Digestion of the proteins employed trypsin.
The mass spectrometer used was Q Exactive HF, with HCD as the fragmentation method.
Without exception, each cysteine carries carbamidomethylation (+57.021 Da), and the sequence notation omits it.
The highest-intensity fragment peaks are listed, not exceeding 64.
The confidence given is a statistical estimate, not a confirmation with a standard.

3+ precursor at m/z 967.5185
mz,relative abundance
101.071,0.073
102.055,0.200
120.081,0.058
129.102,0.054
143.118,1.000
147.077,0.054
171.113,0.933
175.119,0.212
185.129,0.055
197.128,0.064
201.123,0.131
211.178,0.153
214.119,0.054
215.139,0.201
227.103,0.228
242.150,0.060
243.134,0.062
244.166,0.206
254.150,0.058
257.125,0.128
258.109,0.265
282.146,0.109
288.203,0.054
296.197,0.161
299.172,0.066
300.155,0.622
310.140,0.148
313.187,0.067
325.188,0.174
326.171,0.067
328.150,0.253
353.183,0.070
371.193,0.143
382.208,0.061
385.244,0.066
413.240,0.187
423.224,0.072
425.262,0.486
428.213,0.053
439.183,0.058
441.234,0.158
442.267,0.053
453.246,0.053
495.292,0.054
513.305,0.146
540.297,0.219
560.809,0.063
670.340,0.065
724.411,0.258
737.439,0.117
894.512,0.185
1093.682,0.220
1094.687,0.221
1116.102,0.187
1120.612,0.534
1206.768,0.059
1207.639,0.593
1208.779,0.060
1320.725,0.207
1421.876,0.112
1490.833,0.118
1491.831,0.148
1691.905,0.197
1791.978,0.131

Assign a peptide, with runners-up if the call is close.
GLELGAEPETIVNSGLISPEGLAIDHIR
Confidence: very strong, 99%

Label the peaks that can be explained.
y1: 175.119
y2: 288.203
y3: 425.262
y6: 724.411
y8: 894.512
y10: 1120.612
y10 2+: 560.809
y11: 1207.639
y12: 1320.725
y14: 1490.833
y16: 1691.905
y21 2+: 1116.102
b2: 171.113
b3: 300.155
b4: 413.240
b7: 670.340
b3-H2O: 282.146
a2: 143.118
a4: 385.244
internal LA: 185.129
internal TI-H2O: 197.128
internal IS: 201.123
internal VN: 214.119
internal TI: 215.139
internal EP: 227.103
internal LGA: 242.150
internal LE: 243.134
internal GAE: 258.109
internal PET-H2O: 310.140
internal PET: 328.150
internal ELGA: 371.193
internal PETI: 441.234
E immonium: 102.055
y14 isotope: 1491.831

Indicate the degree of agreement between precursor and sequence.
Expected m/z 967.5170; deviation +1.6 ppm.

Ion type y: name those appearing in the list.
y1, y2, y3, y6, y8, y10, y11, y12, y14, y16 and y21.

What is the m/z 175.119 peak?
The peak at m/z 175.119 is y1: the last residue (R), charge 1+.

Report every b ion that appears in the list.
b2, b3, b4 and b7.